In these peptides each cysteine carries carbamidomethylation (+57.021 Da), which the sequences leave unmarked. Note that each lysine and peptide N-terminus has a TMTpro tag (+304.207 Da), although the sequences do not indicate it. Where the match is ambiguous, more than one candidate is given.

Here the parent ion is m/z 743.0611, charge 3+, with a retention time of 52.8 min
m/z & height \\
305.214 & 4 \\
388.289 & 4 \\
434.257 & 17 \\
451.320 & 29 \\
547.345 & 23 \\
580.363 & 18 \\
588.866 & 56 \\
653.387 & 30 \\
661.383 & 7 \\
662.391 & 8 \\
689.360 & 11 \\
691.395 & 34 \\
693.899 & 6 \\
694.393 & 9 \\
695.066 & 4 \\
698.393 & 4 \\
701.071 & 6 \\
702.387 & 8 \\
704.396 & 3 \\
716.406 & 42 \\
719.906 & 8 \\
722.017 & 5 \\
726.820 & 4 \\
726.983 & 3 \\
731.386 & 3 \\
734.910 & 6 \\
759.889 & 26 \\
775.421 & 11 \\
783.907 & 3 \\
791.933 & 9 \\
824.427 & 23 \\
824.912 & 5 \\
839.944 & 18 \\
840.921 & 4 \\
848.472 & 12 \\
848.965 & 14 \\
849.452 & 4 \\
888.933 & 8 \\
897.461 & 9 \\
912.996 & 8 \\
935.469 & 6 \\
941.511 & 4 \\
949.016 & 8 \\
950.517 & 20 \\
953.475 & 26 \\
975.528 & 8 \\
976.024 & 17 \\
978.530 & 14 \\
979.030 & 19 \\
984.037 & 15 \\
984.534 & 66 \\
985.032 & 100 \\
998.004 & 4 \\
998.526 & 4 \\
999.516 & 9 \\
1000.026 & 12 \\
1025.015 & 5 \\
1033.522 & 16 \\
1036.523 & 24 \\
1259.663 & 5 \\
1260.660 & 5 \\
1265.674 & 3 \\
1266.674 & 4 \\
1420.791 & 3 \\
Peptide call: EINKT(ph)EDEEK, probability 99%
PTMs: phosphorylation on T5; Chemical formula: C74[13C]21H159N16[15N]6O35P; Precursor error: +0.5 ppm; Matched intensity: 42%; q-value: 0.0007; Precursor neutral mass: 2226.161 Da
Fragment assignments: {"588.87": "b5-H3PO4(2+)", "691.40": "y3-H2O", "653.39": "b6-H3PO4(2+)", "451.32": "y1", "953.48": "y5", "759.89": "b7(2+)", "824.43": "y4", "547.35": "b2", "839.94": "b9-H3PO4(2+)", "580.36": "y2", "434.26": "b1", "848.47": "y9-H3PO4(2+)", "775.42": "b8-H3PO4(2+)", "897.46": "y9(2+)", "791.93": "y8-H3PO4(2+)", "888.93": "b9(2+)", "661.38": "b3", "734.91": "y7-H3PO4(2+)", "935.47": "y5-H2O", "305.21": "intact tag", "840.92": "y8(2+)", "1420.79": "b7-H3PO4", "783.91": "y7(2+)"}

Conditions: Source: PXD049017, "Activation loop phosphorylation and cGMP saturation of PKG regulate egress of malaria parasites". Organism(s): Plasmodium falciparum 3D7. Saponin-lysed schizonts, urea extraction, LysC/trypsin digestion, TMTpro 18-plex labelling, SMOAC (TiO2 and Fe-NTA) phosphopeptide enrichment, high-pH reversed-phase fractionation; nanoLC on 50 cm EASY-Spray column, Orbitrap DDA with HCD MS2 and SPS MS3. Conditions of this sample: strain: 3D7; material: schizonts; treatment: compound 2 for 2 h then washout for 15 min; extract: phosphopeptides (SMOAC TiO2 and Fe-NTA), high pH reversed-phase fraction; tmt mix: PKG-GFP control, pkg T695A and pkg T695E lines (rapamycin treated), 3 biological x 2 technical replicates; fraction: 4. Enzyme used for proteolysis: trypsin. The mass spectrometer used was Orbitrap Eclipse, with CID as the fragmentation method.